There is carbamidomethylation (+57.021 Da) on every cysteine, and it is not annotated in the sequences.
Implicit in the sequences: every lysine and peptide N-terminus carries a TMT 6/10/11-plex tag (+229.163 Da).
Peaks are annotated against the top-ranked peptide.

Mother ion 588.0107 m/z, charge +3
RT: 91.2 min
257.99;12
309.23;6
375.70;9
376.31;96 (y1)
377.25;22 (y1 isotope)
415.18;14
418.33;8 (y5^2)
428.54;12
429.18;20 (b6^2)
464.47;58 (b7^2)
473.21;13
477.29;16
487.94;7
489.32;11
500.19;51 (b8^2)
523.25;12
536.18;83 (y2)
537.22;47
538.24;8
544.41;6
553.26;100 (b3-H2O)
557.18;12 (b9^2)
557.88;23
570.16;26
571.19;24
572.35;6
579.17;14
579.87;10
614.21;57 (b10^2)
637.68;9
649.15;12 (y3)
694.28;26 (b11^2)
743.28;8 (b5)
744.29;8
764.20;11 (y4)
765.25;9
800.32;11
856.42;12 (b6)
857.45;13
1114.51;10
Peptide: DILTAIAADLCK [99%]
Formula: C72[13C]8H138N16[15N]2O23S; Bonds covered: 7 of 11; Source protein: Aldehyde dehydrogenase family 3 member A2 (ALDH3A2, P51648); Protein positions: 40-51; Neutral mass: 1761.010 Da; Order taken from the database: D1-A5

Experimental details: Sampled organism(s): Homo sapiens. Experimental condition: material: cells (streptavidin-enriched proximity-labeled proteins); genotype: doxycycline-inducible AT1R-APEX overexpression; extract: biotin-streptavidin enrichment; method: TMT multiplexed labeling, Orbitrap. The peptides result from digestion with trypsin. Fragmentation method: CID. Fragment masses are of low resolution, good to about 0.5 m/z.